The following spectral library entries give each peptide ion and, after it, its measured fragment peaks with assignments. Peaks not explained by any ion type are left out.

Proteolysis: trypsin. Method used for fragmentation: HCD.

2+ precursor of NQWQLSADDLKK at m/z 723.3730
101.072 13 Q immonium
129.103 94 y1-H2O
130.087 25 y1-NH3
147.113 50 y1
159.092 69 W immonium
226.083 45 b2-NH3
243.109 100 b2
275.208 24 y2
388.292 30 y3
412.160 10 b3-NH3
429.186 37 b3
503.320 19 y4
689.383 12 y6
776.415 57 y7
889.499 63 y8
1000.530 42 y9-NH3
1017.556 27 y9
1203.640 52 y10
Estimated confidence: 99%

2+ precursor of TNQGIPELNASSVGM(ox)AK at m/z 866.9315
101.072 5 Q immonium
216.099 18 b2
299.172 16 internal-QGI
300.131 4 internal-NQG
344.157 12 b3
365.183 5 y3
384.152 25 b4-NH3
401.179 41 b4
422.208 12 y4
486.269 17 a5
496.253 9 b5-H2O
497.238 12 b5-NH3
514.263 12 b5
525.271 4 internal-PELNA
695.337 4 y7
766.376 5 y8
816.427 4 y9-CH4SO
880.422 12 y9
993.509 3 y10
1155.604 62 y12-CH4SO
1201.589 4 y12-H2O
1219.601 100 y12
Estimated confidence: 99%